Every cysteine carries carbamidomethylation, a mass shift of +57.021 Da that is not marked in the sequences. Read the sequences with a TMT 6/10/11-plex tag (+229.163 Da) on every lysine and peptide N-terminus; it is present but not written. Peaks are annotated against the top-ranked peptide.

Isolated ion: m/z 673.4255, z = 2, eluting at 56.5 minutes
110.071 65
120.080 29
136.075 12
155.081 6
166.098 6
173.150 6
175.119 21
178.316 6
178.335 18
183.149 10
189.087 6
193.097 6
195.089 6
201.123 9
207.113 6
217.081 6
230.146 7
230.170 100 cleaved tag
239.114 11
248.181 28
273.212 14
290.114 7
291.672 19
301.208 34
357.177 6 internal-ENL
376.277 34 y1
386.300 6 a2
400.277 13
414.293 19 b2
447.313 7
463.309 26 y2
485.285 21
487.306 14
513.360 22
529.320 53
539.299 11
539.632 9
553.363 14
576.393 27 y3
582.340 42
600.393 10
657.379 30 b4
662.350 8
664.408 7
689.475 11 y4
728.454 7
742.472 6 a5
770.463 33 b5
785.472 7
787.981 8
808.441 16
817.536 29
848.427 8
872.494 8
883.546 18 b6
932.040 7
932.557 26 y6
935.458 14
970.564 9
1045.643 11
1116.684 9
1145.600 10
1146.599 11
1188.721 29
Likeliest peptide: LAENLISK (prob. 80%) / ALENLISK (prob. 15%)
Two adjacent residues could be the other way round.
Precursor neutral mass: 1344.836 Da

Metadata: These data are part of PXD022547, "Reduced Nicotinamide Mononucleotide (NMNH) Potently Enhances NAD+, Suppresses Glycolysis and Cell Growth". The biological source of the sample is Homo sapiens. Sample details: material: cultured cells. Enzymatic digestion was performed using trypsin. Instrument: Orbitrap Fusion Lumos (fragmentation by HCD).